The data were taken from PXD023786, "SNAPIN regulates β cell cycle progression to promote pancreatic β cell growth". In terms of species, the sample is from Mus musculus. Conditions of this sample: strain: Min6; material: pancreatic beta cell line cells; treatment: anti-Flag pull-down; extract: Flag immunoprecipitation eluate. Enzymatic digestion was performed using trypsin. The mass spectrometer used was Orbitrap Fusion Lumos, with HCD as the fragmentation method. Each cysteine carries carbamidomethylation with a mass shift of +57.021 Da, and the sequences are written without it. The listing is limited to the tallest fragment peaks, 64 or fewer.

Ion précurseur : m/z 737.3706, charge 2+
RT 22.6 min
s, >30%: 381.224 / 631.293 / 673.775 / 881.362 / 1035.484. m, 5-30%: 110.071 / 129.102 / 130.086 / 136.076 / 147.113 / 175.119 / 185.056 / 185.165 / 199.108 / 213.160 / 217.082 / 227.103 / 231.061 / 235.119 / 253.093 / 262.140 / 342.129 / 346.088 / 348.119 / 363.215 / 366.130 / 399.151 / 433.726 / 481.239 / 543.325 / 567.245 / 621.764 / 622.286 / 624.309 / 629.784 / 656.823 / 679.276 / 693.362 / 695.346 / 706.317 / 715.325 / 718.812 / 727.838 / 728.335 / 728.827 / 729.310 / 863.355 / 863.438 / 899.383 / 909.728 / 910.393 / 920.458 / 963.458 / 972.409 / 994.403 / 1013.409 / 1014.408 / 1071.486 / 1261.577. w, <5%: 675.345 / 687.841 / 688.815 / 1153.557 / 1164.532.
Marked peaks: {"147.113": "y1 +K", "381.224": "y3 +PH", "624.309": "y5 +QD", "695.346": "y6 +A", "863.438": "y8 +PA", "920.458": "y9 +G", "1035.484": "y10 +N(deam)", "1164.532": "y11 +E", "1261.577": "y12 +P", "631.293": "y12^2", "687.841": "y13^2 +I", "213.160": "b2 +VI", "129.102": "y1-18", "130.086": "y1-17", "363.215": "y3-18", "622.286": "y12-18^2", "185.165": "a2", "342.129": "int. PEN(deam)", "399.151": "int. PEN(deam)G", "567.245": "int. PEN(deam)GPA", "110.071": "imm H"}
Best match: VIPEN(deam)GPAAQDPHK (0.99)
Modifications: deamidation on N5; Calculated mass: 1472.7260 Da; Precursor error: +0.5 ppm; Intensity explained: 44%; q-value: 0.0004; From protein: 2-oxoglutarate dehydrogenase complex component E1 (Ogdh, Q60597); Location: 884-897